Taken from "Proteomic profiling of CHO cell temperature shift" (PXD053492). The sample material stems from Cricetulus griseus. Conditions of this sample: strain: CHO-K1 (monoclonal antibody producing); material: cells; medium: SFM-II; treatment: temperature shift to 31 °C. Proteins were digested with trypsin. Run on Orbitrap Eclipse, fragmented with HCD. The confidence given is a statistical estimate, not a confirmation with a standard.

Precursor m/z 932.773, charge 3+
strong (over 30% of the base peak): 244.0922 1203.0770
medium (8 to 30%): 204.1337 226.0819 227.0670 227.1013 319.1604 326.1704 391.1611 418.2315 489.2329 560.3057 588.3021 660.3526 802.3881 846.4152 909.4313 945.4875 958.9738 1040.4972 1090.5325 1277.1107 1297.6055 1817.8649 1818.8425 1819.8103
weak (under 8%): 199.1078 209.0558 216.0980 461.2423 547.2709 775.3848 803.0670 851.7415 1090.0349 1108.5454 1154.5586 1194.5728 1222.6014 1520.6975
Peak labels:
int(PT)	199.1078
y2	204.1337
b2-H2O	227.0670
int(PE)	227.1013
y3	319.1604
int(PEV)	326.1704
y4	418.2315
int(YVPT)	461.2423
int(PEVY)	489.2329
y5	547.2709
int(PEVYV)	588.3021
y6	660.3526
y7	775.3848
y21³⁺	802.3881
y8	846.4152
y16²⁺	909.4313
y9	945.4875
y17²⁺	958.9738
y18²⁺	1040.4972
y19²⁺	1090.0349
y10-H2O	1090.5325
y10	1108.5454
y20²⁺	1154.5586
y21-NH3²⁺	1194.5728
y21²⁺	1203.0770
y11	1222.6014
y13	1520.6975
y16	1817.8649
Possible sequences:
1. DEFPEVYVPTVFENYVADIEVDGK with a sodium ion in place of a proton (+21.982 Da); the site is not settled	90%
From protein: Ras homolog family member B (Rhob, G3HDJ0)
Observed mass: 2795.297 Da